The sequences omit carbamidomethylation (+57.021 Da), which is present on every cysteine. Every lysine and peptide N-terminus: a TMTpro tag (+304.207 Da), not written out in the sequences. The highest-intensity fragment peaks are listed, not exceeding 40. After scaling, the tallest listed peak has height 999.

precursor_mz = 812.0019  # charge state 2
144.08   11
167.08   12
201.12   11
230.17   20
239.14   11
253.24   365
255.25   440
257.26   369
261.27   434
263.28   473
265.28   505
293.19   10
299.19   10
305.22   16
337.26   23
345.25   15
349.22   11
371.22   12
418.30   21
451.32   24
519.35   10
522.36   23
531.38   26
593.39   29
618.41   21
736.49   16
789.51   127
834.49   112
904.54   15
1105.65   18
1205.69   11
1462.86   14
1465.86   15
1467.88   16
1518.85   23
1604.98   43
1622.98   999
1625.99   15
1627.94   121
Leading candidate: LLSTDPVAAK
P(correct): 90%
Modified residues: only the fixed ones
Monoisotopic mass: 1621.9900 Da
Mass error: -0.5 ppm
Backbone bonds with an ion: 8 of 9
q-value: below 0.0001
Order not shown by the fragments: P6-V7
Fragment ions: 305.22 [whole tag], 418.30 [b1], 451.32 [y1], 522.36 [y2], 531.38 [b2], 593.39 [y3], 618.41 [b3], 789.51 [y5], 834.49 [b5], 904.54 [y6], 1205.69 [y9], 1622.98 [parent]

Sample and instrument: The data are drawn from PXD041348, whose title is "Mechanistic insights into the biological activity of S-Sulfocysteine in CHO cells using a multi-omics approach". The sample under study is from Cricetulus griseus. Sample details: run type: fraction series; strain: CHO-K1 GS; material: cells; extract: tryptic peptides, high pH reversed-phase fraction; fraction: fraction 3. Digestion protease: trypsin. Recorded on timsTOF Pro.